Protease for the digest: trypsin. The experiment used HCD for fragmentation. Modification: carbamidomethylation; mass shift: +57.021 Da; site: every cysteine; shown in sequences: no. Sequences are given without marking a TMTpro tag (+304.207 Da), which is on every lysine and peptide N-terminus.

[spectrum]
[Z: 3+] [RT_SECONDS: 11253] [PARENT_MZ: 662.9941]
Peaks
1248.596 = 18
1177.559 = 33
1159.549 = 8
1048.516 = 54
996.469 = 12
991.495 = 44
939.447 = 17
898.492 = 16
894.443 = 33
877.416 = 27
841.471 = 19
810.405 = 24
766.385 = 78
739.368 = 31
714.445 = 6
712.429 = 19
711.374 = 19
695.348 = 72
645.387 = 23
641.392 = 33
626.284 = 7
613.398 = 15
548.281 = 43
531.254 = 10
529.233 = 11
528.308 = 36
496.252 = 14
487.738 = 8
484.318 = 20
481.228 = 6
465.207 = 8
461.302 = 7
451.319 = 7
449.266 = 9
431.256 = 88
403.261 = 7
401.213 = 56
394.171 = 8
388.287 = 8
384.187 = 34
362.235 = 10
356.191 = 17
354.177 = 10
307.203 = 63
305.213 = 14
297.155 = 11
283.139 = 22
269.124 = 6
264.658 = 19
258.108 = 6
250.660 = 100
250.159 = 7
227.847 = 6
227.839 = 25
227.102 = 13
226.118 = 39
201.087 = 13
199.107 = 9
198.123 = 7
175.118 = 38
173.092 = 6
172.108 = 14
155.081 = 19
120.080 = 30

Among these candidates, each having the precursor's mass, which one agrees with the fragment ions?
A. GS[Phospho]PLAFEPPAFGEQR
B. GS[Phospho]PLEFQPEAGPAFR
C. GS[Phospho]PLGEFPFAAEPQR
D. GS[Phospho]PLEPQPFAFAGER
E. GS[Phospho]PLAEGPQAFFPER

Select E (GS[Phospho]PLAEGPQAFFPER). Ion matches (b and y): 9 for A, 6 for B, 6 for C, 7 for D and 18 for E.

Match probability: 0.99
Fragment matches: 175.118: y1 | 401.213: y3 | 548.281: y4 | 695.348: y5 | 766.385: y6 | 894.443: y7 | 991.495: y8 | 496.252: y8++ | 1048.516: y9 | 1177.559: y10 | 1248.596: y11 | 362.235: b1 | 529.233: b2 | 626.284: b3 | 739.368: b4 | 810.405: b5 | 939.447: b6 | 996.469: b7 | 384.187: y3-NH3 | 531.254: y4-NH3 | 877.416: y7-NH3 | 487.738: y8-NH3++ | 1159.549: y10-H2O | 431.256: b2-H3PO4 | 528.308: b3-H3PO4 | 641.392: b4-H3PO4 | 712.429: b5-H3PO4 | 841.471: b6-H3PO4 | 898.492: b7-H3PO4 | 711.374: a4 | 155.081: internal GP | 173.092: internal AE-CO | 198.123: internal PQ-CO | 199.107: internal PE-CO | 201.087: internal AE | 226.118: internal PQ | 227.102: internal PE | 258.108: internal AEG | 283.139: internal GPQ | 297.155: internal PQA | 354.177: internal GPQA | 120.080: imm(F) | 305.213: whole tag